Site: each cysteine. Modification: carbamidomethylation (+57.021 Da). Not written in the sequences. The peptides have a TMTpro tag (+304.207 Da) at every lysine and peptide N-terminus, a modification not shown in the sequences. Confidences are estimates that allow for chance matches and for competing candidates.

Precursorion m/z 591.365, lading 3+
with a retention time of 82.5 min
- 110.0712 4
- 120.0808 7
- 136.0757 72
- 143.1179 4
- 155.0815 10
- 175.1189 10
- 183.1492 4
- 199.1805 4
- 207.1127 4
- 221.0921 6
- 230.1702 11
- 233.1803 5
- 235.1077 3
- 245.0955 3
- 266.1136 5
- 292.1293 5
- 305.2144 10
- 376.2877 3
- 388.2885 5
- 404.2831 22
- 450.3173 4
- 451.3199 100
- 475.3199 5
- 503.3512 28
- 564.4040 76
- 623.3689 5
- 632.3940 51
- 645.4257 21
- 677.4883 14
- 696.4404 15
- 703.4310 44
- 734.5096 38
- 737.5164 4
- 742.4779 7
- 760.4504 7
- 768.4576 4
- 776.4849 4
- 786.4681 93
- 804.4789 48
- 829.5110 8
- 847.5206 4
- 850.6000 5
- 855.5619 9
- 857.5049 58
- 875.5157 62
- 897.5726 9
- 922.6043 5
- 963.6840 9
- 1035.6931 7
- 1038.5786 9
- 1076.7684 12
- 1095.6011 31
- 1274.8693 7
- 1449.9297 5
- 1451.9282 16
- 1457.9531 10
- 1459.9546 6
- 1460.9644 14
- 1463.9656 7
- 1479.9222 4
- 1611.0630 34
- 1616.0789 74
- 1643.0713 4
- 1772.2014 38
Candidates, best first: {"VVEATAYGLIK": "almost certain"}
PTMs: only the fixed ones
Formula: C70[13C]14H140N14[15N]4O22
Share of listed intensity explained: 66%
Bond coverage: 10 of 10
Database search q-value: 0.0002
Fragment matches:
- 110.0712 4 "?"
- 120.0808 7 "?"
- 136.0757 72 "immonium Y"
- 143.1179 4 "?"
- 155.0815 10 "?"
- 175.1189 10 "?"
- 183.1492 4 "?"
- 199.1805 4 "?"
- 207.1127 4 "int(AY-CO)"
- 221.0921 6 "int(YG)"
- 230.1702 11 "?"
- 233.1803 5 "?"
- 235.1077 3 "int(AY)"
- 245.0955 3 "?"
- 266.1136 5 "?"
- 292.1293 5 "int(AYG)"
- 305.2144 10 "whole tag"
- 376.2877 3 "a1"
- 388.2885 5 "?"
- 404.2831 22 "b1"
- 450.3173 4 "?"
- 451.3199 100 "y1"
- 475.3199 5 "?"
- 503.3512 28 "b2"
- 564.4040 76 "y2"
- 623.3689 5 "?"
- 632.3940 51 "b3"
- 645.4257 21 "?"
- 677.4883 14 "y3"
- 696.4404 15 "?"
- 703.4310 44 "b4"
- 734.5096 38 "y4"
- 737.5164 4 "?"
- 742.4779 7 "?"
- 760.4504 7 "?"
- 768.4576 4 "?"
- 776.4849 4 "a5"
- 786.4681 93 "b5-H2O"
- 804.4789 48 "b5"
- 829.5110 8 "?"
- 847.5206 4 "a6"
- 850.6000 5 "?"
- 855.5619 9 "?"
- 857.5049 58 "b6-H2O"
- 875.5157 62 "b6"
- 897.5726 9 "y5"
- 922.6043 5 "?"
- 963.6840 9 "?"
- 1035.6931 7 "?"
- 1038.5786 9 "b7"
- 1076.7684 12 "?"
- 1095.6011 31 "b8"
- 1274.8693 7 "?"
- 1449.9297 5 "?"
- 1451.9282 16 "?"
- 1457.9531 10 "?"
- 1459.9546 6 "?"
- 1460.9644 14 "?"
- 1463.9656 7 "?"
- 1479.9222 4 "?"
- 1611.0630 34 "?"
- 1616.0789 74 "?"
- 1643.0713 4 "?"
- 1772.2014 38 "?"

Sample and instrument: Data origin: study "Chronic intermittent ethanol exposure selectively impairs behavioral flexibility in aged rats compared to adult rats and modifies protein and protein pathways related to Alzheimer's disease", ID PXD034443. Organism(s): Rattus norvegicus. Experimental condition: material: hippocampus; time: young adult (8 weeks old at start); tmt mix: ethanol gavage and water gavage rats; fraction: 12. The peptides come from proteins digested with trypsin. Mass spectrometer: Q Exactive HF.